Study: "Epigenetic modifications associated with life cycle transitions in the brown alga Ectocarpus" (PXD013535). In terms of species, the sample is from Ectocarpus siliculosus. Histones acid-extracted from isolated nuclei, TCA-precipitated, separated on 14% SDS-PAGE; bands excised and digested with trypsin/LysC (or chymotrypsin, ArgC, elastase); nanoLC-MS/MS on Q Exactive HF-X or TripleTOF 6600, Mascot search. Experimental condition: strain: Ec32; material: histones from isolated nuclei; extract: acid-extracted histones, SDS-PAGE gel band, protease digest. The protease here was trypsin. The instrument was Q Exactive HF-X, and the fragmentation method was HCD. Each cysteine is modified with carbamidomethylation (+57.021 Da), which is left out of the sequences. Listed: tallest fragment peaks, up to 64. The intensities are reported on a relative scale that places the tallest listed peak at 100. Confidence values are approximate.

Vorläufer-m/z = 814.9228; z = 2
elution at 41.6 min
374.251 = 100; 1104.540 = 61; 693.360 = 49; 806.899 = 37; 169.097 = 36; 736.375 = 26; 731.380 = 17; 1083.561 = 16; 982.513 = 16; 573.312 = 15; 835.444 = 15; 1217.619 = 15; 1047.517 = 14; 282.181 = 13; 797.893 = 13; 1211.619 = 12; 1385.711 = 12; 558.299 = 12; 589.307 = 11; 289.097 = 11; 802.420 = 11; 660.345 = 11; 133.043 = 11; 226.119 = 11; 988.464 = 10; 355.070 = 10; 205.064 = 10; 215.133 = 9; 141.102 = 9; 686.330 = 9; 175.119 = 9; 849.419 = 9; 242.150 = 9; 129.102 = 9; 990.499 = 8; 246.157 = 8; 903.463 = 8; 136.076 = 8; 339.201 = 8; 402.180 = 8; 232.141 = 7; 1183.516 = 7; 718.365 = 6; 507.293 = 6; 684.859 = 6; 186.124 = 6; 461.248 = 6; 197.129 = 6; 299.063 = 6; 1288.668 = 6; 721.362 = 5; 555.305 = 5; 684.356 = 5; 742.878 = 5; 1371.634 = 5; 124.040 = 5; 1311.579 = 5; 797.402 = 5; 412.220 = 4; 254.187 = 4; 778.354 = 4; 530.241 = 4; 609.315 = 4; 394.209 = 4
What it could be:
1. GSVPAIGGSTAAAGATQGR, probability 99%
Modified residues: none; Monoisotopic mass: 1627.8278 Da; Intensity explained: 39%; Bonds covered: 14 of 18; Organism: Ectocarpus siliculosus; Order not shown by the fragments: G1-V3, G14-A15, T16-Q17
Explained peaks:
y1: 175.119
y2: 232.141
y4: 461.248
y6: 589.307
y7: 660.345
y8: 731.380
y9: 802.420
y10: 903.463
y11: 990.499
y12: 1047.517
y13: 1104.540
y14: 1217.619
y14++: 609.315
y15: 1288.668
y16: 1385.711
y16++: 693.360
b5: 412.220
y16-H2O++: 684.356
b3-H2O: 226.119
b5-H2O: 394.209
b6-H2O: 507.293
int(AIG): 242.150
int(PAI): 282.181
int(PAIG): 339.201
y16-H2O++ isotope: 684.859